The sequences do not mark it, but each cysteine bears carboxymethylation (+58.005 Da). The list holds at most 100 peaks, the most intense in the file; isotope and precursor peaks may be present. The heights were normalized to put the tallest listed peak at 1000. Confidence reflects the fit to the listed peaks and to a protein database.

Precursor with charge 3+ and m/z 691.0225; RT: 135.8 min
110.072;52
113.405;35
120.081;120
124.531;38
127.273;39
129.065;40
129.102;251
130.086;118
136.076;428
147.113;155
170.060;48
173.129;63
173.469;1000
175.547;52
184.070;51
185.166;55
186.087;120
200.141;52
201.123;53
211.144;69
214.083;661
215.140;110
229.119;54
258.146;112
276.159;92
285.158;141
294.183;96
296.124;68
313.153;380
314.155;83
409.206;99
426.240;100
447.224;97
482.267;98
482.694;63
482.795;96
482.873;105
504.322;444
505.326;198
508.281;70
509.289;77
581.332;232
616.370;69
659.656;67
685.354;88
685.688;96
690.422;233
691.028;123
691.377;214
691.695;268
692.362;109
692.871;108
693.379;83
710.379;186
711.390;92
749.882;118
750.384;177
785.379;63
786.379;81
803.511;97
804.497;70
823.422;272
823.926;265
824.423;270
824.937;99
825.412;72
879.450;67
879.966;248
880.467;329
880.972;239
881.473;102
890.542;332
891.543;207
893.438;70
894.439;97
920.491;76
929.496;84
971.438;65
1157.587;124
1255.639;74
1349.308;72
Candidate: [Formyl]-GQVLFDKVCEHLNLLEK
Confidence: 0.85
Alternatives: something unlisted [0.15]
Theoretical neutral mass: 2070.0456 Da
Precursor mass error: +0.0 ppm
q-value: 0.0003
Neutral mass: 2070.046 Da
Order taken from the database: G1-Q2, D6-K7, V8-L12
Peak annotations: {"110.072": "imm. H", "120.081": "imm. F", "129.102": "y1-H2O", "130.086": "y1-NH3", "147.113": "y1", "186.087": "a2", "214.083": "b2", "258.146": "y2-H2O", "276.159": "y2", "285.158": "a3", "296.124": "b3-NH3", "313.153": "b3", "314.155": "b3 isotope", "409.206": "b4-NH3", "426.240": "b4", "616.370": "y5", "685.354": "precursor-NH3^3", "685.688": "precursor-NH3^3 isotope", "691.028": "precursor^3", "749.882": "y12^2", "750.384": "y12^2 isotope", "785.379": "b13^2", "823.422": "y13^2", "823.926": "y13^2 isotope", "824.423": "y13^2 2nd isotope", "879.966": "y14^2", "880.467": "y14^2 isotope", "880.972": "y14^2 2nd isotope", "881.473": "y14^2 3rd isotope", "920.491": "y15-H2O^2", "929.496": "y15^2", "1255.639": "y10"}

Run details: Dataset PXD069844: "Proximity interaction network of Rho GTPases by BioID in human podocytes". The biological source of the sample is Homo sapiens. Conditions of this sample: material: immortalized podocytes, streptavidin pulldown; treatment: BioID bait Rac1; genotype: wild type. Digestion protease: trypsin. The data come from Orbitrap Fusion.